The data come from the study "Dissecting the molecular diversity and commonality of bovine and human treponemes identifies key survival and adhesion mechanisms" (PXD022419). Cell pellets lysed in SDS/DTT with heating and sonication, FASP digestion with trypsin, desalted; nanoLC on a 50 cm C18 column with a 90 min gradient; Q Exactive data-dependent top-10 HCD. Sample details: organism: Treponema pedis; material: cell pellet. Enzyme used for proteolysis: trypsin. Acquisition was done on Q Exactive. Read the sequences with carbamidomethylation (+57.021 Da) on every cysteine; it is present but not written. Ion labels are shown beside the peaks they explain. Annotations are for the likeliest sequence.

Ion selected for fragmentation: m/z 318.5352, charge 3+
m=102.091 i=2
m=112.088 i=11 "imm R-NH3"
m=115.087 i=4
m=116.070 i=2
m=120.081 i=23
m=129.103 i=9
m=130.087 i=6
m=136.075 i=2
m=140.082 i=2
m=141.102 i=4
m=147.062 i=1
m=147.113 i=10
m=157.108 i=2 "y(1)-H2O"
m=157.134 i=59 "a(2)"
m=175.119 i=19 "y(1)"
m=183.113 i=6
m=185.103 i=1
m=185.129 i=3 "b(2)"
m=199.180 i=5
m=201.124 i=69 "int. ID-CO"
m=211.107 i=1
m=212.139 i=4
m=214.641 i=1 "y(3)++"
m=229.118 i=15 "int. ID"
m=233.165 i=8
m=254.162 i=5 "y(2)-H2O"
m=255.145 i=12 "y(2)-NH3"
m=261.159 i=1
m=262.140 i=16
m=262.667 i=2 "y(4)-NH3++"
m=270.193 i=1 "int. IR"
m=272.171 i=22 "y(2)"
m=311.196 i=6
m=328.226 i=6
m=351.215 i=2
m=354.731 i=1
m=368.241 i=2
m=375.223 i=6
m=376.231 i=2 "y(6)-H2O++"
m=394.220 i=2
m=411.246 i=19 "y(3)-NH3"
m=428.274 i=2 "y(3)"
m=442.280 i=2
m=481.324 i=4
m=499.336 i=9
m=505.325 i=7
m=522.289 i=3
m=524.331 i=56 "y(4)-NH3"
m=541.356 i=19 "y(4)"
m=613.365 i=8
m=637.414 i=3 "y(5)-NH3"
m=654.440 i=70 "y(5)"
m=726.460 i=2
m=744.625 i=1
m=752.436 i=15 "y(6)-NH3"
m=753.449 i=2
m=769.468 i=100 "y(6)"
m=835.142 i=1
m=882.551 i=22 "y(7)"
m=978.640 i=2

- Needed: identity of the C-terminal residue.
  The residue is arginine (R).

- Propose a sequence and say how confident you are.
  AIDIIRPR (confidence 99%)

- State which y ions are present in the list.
  y1, y2, y3, y4, y5, y6 and y7.

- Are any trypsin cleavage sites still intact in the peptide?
  No site was missed.